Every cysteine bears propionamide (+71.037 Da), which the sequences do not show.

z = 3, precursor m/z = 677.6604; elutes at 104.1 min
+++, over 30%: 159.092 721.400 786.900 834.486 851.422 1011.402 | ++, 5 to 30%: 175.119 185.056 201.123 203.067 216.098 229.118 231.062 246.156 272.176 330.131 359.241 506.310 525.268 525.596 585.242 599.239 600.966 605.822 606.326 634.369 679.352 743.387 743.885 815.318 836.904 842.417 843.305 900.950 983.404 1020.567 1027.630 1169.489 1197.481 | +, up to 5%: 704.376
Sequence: no confident match

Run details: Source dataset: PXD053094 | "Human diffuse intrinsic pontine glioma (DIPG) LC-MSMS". Sample: Homo sapiens. Recorded for this sample: material: anti-Flag immunoprecipitate from whole-cell lysate; extract: Flag affinity pull-down, SDS-PAGE gel bands. Protease: trypsin. MS instrument: Q Exactive HF | fragmentation: HCD.